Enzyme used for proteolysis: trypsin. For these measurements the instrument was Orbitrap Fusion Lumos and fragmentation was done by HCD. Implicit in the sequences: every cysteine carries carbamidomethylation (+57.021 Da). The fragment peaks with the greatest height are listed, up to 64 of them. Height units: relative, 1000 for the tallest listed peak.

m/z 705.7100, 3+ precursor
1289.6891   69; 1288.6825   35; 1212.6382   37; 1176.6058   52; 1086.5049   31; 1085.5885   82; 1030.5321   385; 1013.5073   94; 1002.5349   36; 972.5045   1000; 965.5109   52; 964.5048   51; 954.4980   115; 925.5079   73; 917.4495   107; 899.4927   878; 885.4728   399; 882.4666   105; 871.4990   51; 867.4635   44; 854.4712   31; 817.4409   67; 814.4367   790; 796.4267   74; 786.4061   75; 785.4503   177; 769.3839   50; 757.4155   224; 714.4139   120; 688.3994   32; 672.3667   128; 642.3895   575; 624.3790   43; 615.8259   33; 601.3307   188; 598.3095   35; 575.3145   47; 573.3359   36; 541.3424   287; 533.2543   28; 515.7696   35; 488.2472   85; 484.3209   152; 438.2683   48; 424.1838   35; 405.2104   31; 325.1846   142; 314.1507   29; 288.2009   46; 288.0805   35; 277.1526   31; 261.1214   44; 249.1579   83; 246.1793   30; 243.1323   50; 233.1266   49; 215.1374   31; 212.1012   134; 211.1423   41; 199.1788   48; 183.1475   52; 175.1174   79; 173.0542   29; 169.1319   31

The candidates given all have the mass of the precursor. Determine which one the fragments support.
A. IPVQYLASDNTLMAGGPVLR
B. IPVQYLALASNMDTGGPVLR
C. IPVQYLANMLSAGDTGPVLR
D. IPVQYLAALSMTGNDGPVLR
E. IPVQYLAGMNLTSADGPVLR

Selected: C, IPVQYLANMLSAGDTGPVLR.

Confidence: 0.99
Fragment ions: 972.5045 [y10+]; 899.4927 [b8+]; 814.4367 [y8+]; 642.3895 [y6+]; 885.4728 [y9+]; 1030.5321 [b9+]; 541.3424 [y5+]; 757.4155 [y7+]; 601.3307 [b5+]; 785.4503 [b7+]; 484.3209 [y4+]; 325.1846 [int. PVQ]; 672.3667 [int. PVQYLA]; 714.4139 [b6+]; 954.4980 [y10-H2O+]; 882.4666 [b8-NH3+]; 1013.5073 [b9-NH3+]; 488.2472 [int. PVQY]; 249.1579 [int. YL-CO]; 1085.5885 [y11+]; 175.1174 [y1+]; 796.4267 [y8-H2O+]; 183.1475 [a2+]; 871.4990 [a8+]; 438.2683 [b4+]; 288.2009 [y2+]; 867.4635 [y9-H2O+]; 624.3790 [y6-H2O+]; 211.1423 [b2+]; 1212.6382 [b11-H2O+]; 573.3359 [a5+]; 1002.5349 [a9+]; 277.1526 [int. YL]; 405.2104 [int. QYL]; 173.0542 [int. GD]